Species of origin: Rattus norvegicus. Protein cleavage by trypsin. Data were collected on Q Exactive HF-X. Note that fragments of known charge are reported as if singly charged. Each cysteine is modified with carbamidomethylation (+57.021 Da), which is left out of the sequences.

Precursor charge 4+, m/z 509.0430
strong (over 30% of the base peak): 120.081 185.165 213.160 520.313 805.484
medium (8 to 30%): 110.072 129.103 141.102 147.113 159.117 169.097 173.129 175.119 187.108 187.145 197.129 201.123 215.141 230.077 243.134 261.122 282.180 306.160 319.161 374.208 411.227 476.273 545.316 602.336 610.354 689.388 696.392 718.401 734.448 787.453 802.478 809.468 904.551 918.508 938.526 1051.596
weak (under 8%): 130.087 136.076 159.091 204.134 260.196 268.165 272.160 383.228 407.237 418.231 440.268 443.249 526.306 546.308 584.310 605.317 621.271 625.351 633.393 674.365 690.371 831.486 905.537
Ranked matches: {"ISSVQSIVPALEIANAHRK": "99%"}
Modifications: none | Calculated mass: 2032.1429 Da | Precursor mass error: -0.0 ppm | Observed mass: 2032.143 Da | Residues whose order the peaks leave open: I1-S2, S3-V8, P9-A10, N15-A16, H17-R18
Marked peaks:
ion	m/z
imm(H)	110.072
y(1)-H2O	129.103
y(1)-NH3	130.087
y(1)	147.113
a(2)	173.129
b(2)	201.123
y(11)(3+)	407.237
y(3)	440.268
y(9)(2+)	526.306
b(6)-H2O	584.310
y(11)(2+)	610.354
y(5)	625.351
y(6)	696.392
y(7)	809.468
y(8)	938.526
y(9)	1051.596